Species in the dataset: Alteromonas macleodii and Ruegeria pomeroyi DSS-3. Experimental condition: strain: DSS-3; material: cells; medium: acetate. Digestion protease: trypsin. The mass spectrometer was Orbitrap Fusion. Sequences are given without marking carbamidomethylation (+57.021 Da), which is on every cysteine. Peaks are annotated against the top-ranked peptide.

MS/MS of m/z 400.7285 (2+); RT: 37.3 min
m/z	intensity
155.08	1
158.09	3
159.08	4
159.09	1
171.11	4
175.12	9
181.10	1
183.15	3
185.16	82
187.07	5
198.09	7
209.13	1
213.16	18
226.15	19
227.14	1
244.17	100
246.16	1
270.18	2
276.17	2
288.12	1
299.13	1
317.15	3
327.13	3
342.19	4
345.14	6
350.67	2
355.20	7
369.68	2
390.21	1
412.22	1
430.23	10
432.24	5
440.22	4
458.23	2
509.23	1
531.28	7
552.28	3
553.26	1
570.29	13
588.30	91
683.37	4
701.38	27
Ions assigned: y2 +PK 244.17, y4 +GE 430.23, y5 +T 531.28, y6 +G 588.30, y7 +L 701.38, b2 +VL 213.16, b3 +G 270.18, y2-18 226.15, y2-17 227.14, y3-18 355.20, y4-18 412.22, y6-18 570.29, y7-18 683.37, y7-18^2 342.19, a2 185.16, internal-GT 159.08, internal-LG 171.11, internal-GE 187.07, internal-TGE 288.12, internal-GTGE 345.14
Candidate: VLGTGEPK
How sure: very high
Alternatives: -
Mods: none
Precursor mass error: -1.9 ppm
Bonds covered: 5 of 7
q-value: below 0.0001
Source protein: methylmalonyl-CoA epimerase (SPO0932, Q5LUX0)
Location: 103-110
Protein's organism: Ruegeria pomeroyi
Residues whose order the peaks leave open: G5-E6, P7-K8